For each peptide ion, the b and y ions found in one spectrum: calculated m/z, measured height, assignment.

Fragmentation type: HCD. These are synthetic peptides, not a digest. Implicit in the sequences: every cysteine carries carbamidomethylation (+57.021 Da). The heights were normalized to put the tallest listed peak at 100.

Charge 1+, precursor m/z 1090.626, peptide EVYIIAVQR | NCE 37
[392.182, 100.0] b3
[229.118, 58.1] b2
[505.266, 40.2] b4
[175.119, 35.6] y1
[618.350, 12.7] b5
[961.583, 9.1] y8
[473.283, 9.0] y4
[303.178, 8.9] y2
[689.387, 8.6] b6
[586.367, 6.6] y5
[402.246, 5.5] y3
[699.451, 4.7] y6

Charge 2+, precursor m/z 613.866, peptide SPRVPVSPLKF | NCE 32
[933.552, 100.0] b9
[723.415, 58.0] b7
[294.181, 35.5] y2
[410.737, 19.0] b8^2+
[636.383, 16.7] b6
[504.318, 9.7] y4
[166.086, 8.4] y1
[440.262, 6.8] b4
[591.350, 5.0] y5
[362.211, 4.3] b7^2+
[341.193, 3.5] b3
[787.471, 2.7] y7
[531.327, 2.6] b10^2+
[185.092, 2.3] b2
[820.468, 2.1] b8
[1061.647, 2.0] b10
[467.279, 1.3] b9^2+
[407.265, 1.1] y3
[570.350, 0.9] y10^2+
[318.695, 0.9] b6^2+
[269.161, 0.9] b5^2+

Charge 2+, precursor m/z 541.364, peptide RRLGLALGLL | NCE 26
[475.817, 100.0] b9^2+
[419.275, 22.4] b8^2+
[390.764, 20.5] b7^2+
[132.102, 15.9] y1
[245.186, 13.5] y2
[334.222, 9.3] b6^2+
[313.210, 5.8] b2
[837.542, 5.0] b8
[302.207, 4.9] y3
[415.292, 4.7] y4

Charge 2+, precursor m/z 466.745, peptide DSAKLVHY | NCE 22
[376.208, 100.0] b7^2+
[409.232, 36.1] y7^2+
[614.351, 20.6] b6
[319.140, 19.0] y2
[365.716, 16.2] y6^2+
[182.081, 15.8] y1
[531.293, 12.9] y4
[751.410, 11.8] b7
[659.388, 9.4] y5
[730.425, 8.9] y6
[203.066, 6.9] b2
[418.208, 6.1] y3
[515.282, 5.8] b5
[330.197, 3.6] y5^2+
[402.198, 2.9] b4
[274.103, 1.2] b3

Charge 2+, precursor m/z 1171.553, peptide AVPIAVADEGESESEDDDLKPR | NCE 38
[513.351, 100.0] y4
[272.172, 59.3] y2
[628.378, 56.6] y5
[743.405, 48.8] y6
[381.250, 43.9] b4
[452.287, 40.2] b5
[1290.581, 31.3] y11
[1074.506, 29.3] y9
[1476.645, 28.9] y13
[268.166, 21.9] b3
[400.267, 20.2] y3
[171.113, 18.7] b2
[1791.751, 17.3] y16
[858.432, 15.4] y7
[175.119, 14.8] y1
[1605.688, 14.7] y14
[1720.714, 13.7] y15
[1203.549, 8.2] y10
[1890.820, 8.0] y17
[987.474, 6.4] y8
[551.355, 5.9] b6
[1419.623, 5.4] y12
[1961.857, 5.2] y18